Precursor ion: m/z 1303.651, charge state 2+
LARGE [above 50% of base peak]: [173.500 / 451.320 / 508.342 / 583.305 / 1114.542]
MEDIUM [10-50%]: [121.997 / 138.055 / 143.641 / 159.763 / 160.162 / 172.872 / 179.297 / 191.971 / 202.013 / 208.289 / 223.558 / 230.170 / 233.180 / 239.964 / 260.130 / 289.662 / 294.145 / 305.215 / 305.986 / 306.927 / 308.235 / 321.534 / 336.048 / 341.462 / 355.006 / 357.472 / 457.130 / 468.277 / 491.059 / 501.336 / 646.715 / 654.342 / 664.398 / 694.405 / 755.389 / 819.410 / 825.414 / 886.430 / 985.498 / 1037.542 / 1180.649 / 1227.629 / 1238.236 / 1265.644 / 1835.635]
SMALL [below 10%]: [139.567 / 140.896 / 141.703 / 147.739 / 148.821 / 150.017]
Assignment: [TMTpro]-YDATMVEINPMVEDADGK[TMTpro]
Confidence in the match: high
Molecular formula: C100[13C]14H182N22[15N]4O38S2; Calculated monoisotopic mass: 2605.2901 Da; Explained intensity: 45%; Bonds covered: 13 of 17; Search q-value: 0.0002; Neutral mass: 2605.287 Da; Order not shown by the fragments: P10-M11, V12-D14, A15-D16
Annotated peaks:
- 305.215: tag ion
- 451.320: y1
- 468.277: b1
- 508.342: y2
- 583.305: b2
- 654.342: b3
- 694.405: y4
- 755.389: b4
- 886.430: b5
- 985.498: b6
- 1037.542: y7
- 1114.542: b7
- 1227.629: b8
- 1265.644: y9

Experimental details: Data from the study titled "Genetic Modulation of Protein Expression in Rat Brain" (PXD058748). Biological source: Rattus norvegicus. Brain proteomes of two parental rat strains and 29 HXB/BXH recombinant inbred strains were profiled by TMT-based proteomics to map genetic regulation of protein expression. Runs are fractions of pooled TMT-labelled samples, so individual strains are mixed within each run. Experimental condition: material: whole brain. Digestion protease: trypsin. Instrument = Orbitrap Fusion; fragmentation = HCD.